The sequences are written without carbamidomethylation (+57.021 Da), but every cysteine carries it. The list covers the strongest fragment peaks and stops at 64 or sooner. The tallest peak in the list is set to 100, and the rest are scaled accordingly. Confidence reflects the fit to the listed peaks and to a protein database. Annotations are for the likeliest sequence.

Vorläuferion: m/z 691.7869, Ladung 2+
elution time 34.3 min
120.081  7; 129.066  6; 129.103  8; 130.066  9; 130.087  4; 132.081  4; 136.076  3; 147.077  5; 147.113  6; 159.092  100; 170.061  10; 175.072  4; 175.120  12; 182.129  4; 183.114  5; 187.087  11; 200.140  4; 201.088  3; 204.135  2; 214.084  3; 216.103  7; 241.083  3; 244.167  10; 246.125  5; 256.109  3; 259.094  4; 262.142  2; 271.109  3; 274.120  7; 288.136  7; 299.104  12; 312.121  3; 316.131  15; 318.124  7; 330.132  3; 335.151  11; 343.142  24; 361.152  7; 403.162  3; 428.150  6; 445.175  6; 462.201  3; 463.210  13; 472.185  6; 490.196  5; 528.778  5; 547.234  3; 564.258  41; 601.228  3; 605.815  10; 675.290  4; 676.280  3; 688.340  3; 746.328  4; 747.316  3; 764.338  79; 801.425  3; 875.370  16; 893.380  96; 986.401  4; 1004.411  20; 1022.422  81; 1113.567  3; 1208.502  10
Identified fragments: {"y1": 175.120, "y2": 335.151, "y3": 463.210, "y4": 564.258, "y6": 764.338, "y7": 893.380, "y8": 1022.422, "y9": 1208.502, "b2": 175.072, "b3": 361.152, "b4": 490.196, "y2-NH3": 318.124, "y4-NH3": 547.234, "y5-H2O": 675.290, "y5-NH3": 676.280, "y6-H2O": 746.328, "y6-NH3": 747.316, "y7-H2O": 875.370, "y8-H2O": 1004.411, "b3-H2O": 343.142, "b4-H2O": 472.185, "b5-H2O": 601.228, "a2": 147.077, "a4": 462.201, "EA internal": 201.088, "EE-H2O internal": 241.083, "SW-CO internal": 246.125, "SW-H2O internal": 256.109, "EE internal": 259.094, "SW internal": 274.120, "WE-CO internal": 288.136, "EEA-H2O internal": 312.121, "WE internal": 316.131, "EEA internal": 330.132, "SWE internal": 403.162, "WEE internal": 445.175, "imm(W)": 159.092}
Candidates: {"SSWEEAETQCR": 0.99}
Modified residues: only the fixed ones
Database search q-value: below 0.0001
Source protein: Brevican core protein (BCAN, A0A6J2ESL4)
Organism: Zalophus californianus
Residues whose order the peaks leave open: A6-E7

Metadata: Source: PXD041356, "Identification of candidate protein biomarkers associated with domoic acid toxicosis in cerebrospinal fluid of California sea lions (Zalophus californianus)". In terms of species, the sample is from Zalophus californianus. Sample details: material: cerebrospinal fluid; setting: stranded animals in rehabilitation, collected post-mortem. The sample was digested using trypsin. Source instrument: Orbitrap Fusion Lumos.